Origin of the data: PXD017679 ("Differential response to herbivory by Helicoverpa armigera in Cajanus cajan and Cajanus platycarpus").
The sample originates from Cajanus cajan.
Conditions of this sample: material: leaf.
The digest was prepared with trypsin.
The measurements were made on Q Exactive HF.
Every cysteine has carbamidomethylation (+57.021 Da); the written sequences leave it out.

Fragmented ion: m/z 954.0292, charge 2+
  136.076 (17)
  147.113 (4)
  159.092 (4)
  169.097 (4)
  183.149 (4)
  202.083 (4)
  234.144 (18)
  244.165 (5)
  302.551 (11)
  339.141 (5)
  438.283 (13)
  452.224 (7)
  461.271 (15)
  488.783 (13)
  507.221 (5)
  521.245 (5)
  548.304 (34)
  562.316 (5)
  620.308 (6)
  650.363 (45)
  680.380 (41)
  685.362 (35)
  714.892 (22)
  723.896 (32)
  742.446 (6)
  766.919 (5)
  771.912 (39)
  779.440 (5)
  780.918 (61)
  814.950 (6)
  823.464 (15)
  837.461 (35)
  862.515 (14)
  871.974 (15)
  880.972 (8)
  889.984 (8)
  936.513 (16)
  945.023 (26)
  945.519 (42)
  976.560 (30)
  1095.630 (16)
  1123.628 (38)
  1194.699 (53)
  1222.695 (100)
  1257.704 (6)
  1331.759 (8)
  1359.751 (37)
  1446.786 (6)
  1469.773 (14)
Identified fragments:
147.113	y1 +K
234.144	y2 +S
461.271	y4 +NI
548.304	y5 +S
685.362	y6 +H
1257.704	y11
1469.773	y13 +PD
169.097	b2 +AP
438.283	b4 +IR
650.363	b6 +PD
862.515	b8 +IV
976.560	b9 +N
488.783	b9++
1123.628	b10 +F
562.316	b10++
1222.695	b11 +V
1359.751	b12 +H
680.380	b12++
1446.786	b13 +S
723.896	b13++
780.918	b14++ +N
837.461	b15++ +I
880.972	b16++ +S
714.892	b13-H2O++
771.912	b14-H2O++
871.974	b16-H2O++
1095.630	a10
1194.699	a11
1331.759	a12
945.023	parent-H2O++
945.519	parent-NH3++
202.083	internal SN
339.141	internal HSN
452.224	internal HSNI
Best candidate: APIRPDIVNFVHSNISK
Certainty: very high
Competing matches: n/a
Precursor mass error: +0.7 ppm
Explained intensity: 88%
Bonds covered: 12 of 16
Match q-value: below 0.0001
Protein: 60S ribosomal protein L4-1 (KK1_003324, A0A151SQG5)
Taxon: Cajanus cajan